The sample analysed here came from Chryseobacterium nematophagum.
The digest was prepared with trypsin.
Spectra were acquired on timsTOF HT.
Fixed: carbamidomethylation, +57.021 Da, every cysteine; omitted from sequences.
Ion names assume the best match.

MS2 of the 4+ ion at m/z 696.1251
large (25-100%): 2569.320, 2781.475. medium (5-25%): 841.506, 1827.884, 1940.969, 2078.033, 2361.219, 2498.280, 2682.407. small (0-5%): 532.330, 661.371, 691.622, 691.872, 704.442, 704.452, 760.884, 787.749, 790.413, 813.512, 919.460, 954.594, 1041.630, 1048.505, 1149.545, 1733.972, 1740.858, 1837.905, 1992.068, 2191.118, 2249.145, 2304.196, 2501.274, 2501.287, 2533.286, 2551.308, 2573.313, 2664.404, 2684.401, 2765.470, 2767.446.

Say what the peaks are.
532.33 -> y4, 661.37 -> y5 +E, 790.41 -> y6 +E, 919.46 -> y7 +E, 1048.51 -> y8 +E, 1149.55 -> y9 +T, 760.88 -> y12++ +KDK, 1740.86 -> y14 +GY, 1827.88 -> y15 +S, 1940.97 -> y16 +L, 2078.03 -> y17 +H, 2191.12 -> y18 +L, 2304.20 -> y19 +I, 2361.22 -> y20 +G, 787.75 -> y20+++, 2498.28 -> y21 +H, 2569.32 -> y22 +A, 2682.41 -> y23 +L, 704.44 -> b7, 841.51 -> b8 +H, 954.59 -> b9 +L, 1041.63 -> b10 +S, 1733.97 -> b16, 1992.07 -> b18 +EE, 2551.31 -> y22-H2O, 2664.40 -> y23-H2O, 813.51 -> a8, 691.62 -> prec-H2O++++, 691.87 -> prec-NH3++++, 2781.48 -> prec

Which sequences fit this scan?
1. VLAHGILHLSGYKDKTEEEELIMR | high, 99%

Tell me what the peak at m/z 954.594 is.
At m/z 954.594 the ion is b9, which denotes the first 9 residues (VLAHGILHL), charge 1+.

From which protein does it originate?
Endoribonuclease YbeY (ybeY, A0A3M7LFG7), residues 101 to 124.

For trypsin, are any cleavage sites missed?
Missed after K13 and K15; count 2.